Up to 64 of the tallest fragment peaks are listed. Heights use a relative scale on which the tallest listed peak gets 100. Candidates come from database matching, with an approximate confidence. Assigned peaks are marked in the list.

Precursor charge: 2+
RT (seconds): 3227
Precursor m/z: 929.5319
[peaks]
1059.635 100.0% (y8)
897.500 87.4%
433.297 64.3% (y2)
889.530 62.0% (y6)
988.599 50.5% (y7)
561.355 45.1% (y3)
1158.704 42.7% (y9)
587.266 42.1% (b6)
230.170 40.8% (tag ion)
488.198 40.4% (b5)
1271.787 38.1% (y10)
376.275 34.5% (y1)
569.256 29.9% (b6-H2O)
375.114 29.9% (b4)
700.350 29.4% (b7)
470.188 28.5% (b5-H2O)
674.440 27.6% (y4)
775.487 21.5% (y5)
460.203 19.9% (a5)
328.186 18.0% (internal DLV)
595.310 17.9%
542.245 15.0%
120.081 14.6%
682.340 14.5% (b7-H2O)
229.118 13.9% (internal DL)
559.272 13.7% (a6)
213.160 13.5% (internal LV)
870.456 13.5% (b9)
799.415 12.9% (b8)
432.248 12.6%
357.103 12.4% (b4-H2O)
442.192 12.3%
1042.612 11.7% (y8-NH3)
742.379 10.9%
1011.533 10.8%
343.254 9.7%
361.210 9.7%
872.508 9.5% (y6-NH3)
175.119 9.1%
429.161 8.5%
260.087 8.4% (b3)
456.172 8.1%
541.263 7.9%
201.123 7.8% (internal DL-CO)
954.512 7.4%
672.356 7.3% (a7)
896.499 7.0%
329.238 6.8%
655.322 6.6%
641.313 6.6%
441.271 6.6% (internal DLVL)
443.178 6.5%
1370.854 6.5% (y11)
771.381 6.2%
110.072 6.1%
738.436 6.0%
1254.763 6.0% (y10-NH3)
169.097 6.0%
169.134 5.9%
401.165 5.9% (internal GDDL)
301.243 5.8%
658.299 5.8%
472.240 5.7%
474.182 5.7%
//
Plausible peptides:
1) SGDDLVLVAVNTLQGK(tmt) 0.99
Modified residues: a TMT 6/10/11-plex tag on K16
Monoisotopic mass: 1857.0410 Da
Error: +4.4 ppm
Share of listed intensity explained: 74%
Bond coverage: 13 of 15
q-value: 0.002
Protein match: Molybdopterin-dependent oxidoreductase (DQK91_09125, A0A6P1ZGC5)
Observed mass: 1857.049 Da
Order taken from the database: S1-D3

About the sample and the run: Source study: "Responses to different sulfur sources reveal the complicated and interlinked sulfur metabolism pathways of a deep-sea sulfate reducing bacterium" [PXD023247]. Sample organism: Oceanidesulfovibrio marinus. Sample details: run type: fraction series; strain: CS1; material: cells. Protein digestion was performed with trypsin. Fragmentation by HCD; spectra measured on Q Exactive Plus.